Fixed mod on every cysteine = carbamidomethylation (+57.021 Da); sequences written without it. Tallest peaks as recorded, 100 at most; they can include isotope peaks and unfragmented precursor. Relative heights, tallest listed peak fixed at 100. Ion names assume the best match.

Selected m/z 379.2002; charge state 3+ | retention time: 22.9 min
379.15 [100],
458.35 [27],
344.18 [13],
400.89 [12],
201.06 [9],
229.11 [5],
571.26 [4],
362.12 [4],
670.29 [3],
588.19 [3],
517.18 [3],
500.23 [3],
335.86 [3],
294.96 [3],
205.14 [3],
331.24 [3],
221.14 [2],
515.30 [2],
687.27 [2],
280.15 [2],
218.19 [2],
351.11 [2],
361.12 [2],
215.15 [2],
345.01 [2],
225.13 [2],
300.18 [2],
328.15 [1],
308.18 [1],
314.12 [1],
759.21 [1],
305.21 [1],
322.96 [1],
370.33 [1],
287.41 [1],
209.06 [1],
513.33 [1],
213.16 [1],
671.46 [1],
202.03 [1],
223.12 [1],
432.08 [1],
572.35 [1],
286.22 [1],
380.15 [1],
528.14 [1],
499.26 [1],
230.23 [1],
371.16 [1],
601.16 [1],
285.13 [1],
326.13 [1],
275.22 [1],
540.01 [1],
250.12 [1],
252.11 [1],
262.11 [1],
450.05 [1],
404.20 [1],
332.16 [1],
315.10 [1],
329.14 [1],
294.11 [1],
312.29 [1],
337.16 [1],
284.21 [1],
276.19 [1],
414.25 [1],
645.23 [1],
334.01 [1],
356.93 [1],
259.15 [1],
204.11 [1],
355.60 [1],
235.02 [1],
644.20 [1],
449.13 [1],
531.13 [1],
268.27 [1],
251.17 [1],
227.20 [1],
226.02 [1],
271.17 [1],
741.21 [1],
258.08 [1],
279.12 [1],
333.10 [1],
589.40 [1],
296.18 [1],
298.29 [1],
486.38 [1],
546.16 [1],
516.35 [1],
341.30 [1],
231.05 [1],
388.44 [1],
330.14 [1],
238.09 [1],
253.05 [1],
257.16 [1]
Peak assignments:
* 331.24 = y(2) +RR
* 517.18 = y(4) +GE
* 588.19 = y(5) +A
* 294.96 = y(5)++
* 687.27 = y(6) +V
* 344.18 = y(6)++
* 400.89 = y(7)++ +I
* 458.35 = y(8)++ +D
* 221.14 = b(2) +GY
* 500.23 = y(4)-NH3
* 571.26 = y(5)-NH3
* 670.29 = y(6)-NH3
* 572.35 = y(5)-NH3 M+1
* 671.46 = y(6)-NH3 M+1
Best match: GYDIVAGERR (prob. 0.99)
PTMs: none; Chemical formula: C48H78N16O16; Calculated mass: 1134.5782 Da; Bond coverage: 6 of 9; Protein match: Stage 0 sporulation protein J (spo0J, P26497); Location: 71-80; Order taken from the database: G1-Y2, G7-E8

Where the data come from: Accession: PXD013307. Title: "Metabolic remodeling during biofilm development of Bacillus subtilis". Sample organism: Bacillus subtilis subsp. subtilis NCIB 3610 = ATCC 6051 = DSM 10. Experimental condition: strain: NCIB 3610; material: pellicle biofilm cells; time: 32 h. Digestion: trypsin. Peptide fragmentation: HCD. Fragment tolerance: 0.5 m/z.